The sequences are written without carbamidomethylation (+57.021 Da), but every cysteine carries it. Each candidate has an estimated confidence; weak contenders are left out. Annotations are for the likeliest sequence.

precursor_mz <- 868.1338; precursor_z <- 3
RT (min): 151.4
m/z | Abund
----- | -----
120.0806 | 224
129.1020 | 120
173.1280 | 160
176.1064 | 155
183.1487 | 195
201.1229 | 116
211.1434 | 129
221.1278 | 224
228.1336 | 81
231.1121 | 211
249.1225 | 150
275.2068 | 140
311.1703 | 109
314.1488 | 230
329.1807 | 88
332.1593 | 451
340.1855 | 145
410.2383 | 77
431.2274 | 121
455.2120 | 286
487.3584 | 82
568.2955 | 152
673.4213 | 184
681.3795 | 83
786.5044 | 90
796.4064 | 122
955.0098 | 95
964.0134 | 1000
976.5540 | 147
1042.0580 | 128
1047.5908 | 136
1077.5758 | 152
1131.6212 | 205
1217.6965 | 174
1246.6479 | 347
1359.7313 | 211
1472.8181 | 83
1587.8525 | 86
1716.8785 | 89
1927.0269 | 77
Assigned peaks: 275.2068 y2+ +KK, 487.3584 y4+ +IV, 673.4213 y6+ +GE, 786.5044 y7+ +I, 1131.6212 y10+ +SEE, 1246.6479 y11+ +D, 1359.7313 y12+ +L, 1472.8181 y13+ +L, 1587.8525 y14+ +D, 1716.8785 y15+ +E, 1927.0269 y17+ +PI, 964.0134 y17++, 1042.0580 y19++ +GV, 1077.5758 y20++ +A, 249.1225 b2+ +FT, 129.1020 y1-H2O+, 955.0098 y17-H2O++, 231.1121 b2-H2O+, 332.1593 b3-H2O+, 431.2274 b4-H2O+, 221.1278 a2+, 173.1280 internal TV-CO, 183.1487 internal PI-CO, 201.1229 internal TV, 211.1434 internal PI, 228.1336 internal VAG, 329.1807 internal TVAG, 340.1855 internal PIE, 455.2120 internal PIED, 568.2955 internal PIEDL, 681.3795 internal PIEDLL, 120.0806 Imm-F
Putative IDs:
* FTTVAGVPIEDLLDSEEIGEIVKK (prob. 99%)
Mods: none
Theoretical neutral mass: 2601.3789 Da
Error: +0.3 ppm
Explained intensity: 84%
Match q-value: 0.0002
Order not fixed by the main ion series: F1-T2, T3-V4, G6-V7, P8-I9, S15-E17, G19-E20, I21-V22

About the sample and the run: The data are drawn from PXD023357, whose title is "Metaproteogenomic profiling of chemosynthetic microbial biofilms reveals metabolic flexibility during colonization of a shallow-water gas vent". The sample: organism: microbial mat metagenome (Epsilon- and Gammaproteobacteria); material: filamentous microbial biofilm; setting: shallow-water marine gas vent, about 3 m depth; extract: total protein, Laemmli buffer and urea, in-gel trypsin digest; method: label-free nanoLC-MS/MS, C18, Q Exactive HF, data-dependent acquisition. enzyme=trypsin.